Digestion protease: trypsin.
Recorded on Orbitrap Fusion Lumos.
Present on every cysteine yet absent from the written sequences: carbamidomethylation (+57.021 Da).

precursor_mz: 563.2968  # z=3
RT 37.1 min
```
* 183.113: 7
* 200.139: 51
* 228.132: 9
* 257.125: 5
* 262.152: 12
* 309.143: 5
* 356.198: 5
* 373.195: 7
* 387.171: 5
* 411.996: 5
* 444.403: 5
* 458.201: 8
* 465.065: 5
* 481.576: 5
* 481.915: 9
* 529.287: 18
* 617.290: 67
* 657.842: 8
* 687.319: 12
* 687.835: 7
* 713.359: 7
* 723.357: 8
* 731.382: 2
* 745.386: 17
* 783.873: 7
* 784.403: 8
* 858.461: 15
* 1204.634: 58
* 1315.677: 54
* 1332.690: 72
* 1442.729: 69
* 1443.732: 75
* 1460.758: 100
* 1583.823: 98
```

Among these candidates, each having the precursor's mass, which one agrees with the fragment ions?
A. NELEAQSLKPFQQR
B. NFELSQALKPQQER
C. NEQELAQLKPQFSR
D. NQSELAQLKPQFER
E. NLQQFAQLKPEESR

E fits best. b and y ions with a match: 0 for A, 0 for B, 1 for C, 0 for D and 12 for E.

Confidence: high
What each peak is: 200.139 -> a2+; 228.132 -> b2+; 257.125 -> QQ internal; 262.152 -> y2+; 309.143 -> y5++; 356.198 -> b3+; 373.195 -> y6++; 529.287 -> y9++; 617.290 -> y5+; 657.842 -> y11-H2O++; 745.386 -> y6+; 858.461 -> y7+; 1204.634 -> y10+; 1315.677 -> y11-NH3+; 1332.690 -> y11+; 1442.729 -> y12-H2O+; 1443.732 -> y12-NH3+; 1460.758 -> y12+